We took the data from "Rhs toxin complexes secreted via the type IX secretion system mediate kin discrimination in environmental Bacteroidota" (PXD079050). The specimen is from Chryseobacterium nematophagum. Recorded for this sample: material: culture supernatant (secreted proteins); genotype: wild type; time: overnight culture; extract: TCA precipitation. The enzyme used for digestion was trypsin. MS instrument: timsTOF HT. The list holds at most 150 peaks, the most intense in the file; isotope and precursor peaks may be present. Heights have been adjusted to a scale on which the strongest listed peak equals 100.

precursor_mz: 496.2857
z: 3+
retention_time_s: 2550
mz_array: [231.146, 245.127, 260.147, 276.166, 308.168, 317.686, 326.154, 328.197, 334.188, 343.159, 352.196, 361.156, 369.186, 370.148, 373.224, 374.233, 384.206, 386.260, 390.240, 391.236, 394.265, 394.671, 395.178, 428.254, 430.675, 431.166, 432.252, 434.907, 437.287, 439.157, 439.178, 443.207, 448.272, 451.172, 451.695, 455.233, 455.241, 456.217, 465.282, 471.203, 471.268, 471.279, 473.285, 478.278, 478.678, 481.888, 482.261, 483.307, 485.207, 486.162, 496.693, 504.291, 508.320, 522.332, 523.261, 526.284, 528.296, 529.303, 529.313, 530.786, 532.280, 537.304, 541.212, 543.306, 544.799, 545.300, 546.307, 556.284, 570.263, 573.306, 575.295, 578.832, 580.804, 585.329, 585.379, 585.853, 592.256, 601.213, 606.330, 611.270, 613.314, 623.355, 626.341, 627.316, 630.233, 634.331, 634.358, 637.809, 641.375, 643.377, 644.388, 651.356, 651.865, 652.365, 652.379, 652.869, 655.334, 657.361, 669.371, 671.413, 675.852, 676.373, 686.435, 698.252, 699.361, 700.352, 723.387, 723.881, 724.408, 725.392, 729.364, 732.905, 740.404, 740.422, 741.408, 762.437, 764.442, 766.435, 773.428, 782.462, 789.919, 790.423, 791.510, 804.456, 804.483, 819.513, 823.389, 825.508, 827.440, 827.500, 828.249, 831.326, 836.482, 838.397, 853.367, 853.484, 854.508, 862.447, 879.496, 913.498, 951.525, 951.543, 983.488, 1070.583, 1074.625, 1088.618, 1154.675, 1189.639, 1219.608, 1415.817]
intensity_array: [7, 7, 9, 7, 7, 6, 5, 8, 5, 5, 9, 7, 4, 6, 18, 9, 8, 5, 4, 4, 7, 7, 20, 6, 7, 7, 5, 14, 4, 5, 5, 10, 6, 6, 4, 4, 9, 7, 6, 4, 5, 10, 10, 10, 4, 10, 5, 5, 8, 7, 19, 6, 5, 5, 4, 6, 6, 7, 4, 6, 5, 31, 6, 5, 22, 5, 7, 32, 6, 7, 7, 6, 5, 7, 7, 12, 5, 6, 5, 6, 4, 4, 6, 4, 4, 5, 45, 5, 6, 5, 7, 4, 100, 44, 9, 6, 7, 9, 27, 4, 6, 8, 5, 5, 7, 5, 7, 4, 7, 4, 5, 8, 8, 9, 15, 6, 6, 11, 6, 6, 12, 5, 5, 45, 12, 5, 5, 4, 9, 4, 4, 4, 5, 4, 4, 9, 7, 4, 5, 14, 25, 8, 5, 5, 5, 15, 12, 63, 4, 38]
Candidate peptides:
  ALLTHFGLPFKKN[+0.9840], probability 0.98
Formula: C72H111N17O17; Intensity explained: 36%; Organism: Chryseobacterium nematophagum; Observed mass: 1485.835 Da; Stretches of unproven order: K11-N13
Ion assignments: 390.24 (y3), 537.30 (y4), 634.36 (y5), 317.69 (y5++), 804.46 (y7), 951.53 (y8), 544.80 (y9++), 1189.64 (y10), 651.87 (y11++), 1415.82 (y12), 740.40 (b7), 853.48 (b8), 334.19 (int LTH-H2O), 352.20 (int LTH), 373.22 (int PFK), 443.21 (int THFG), 455.24 (int HFGL), 465.28 (int LLTH), 545.30 (y9++ iso1), 652.37 (y11++ iso1), 652.87 (y11++ iso2)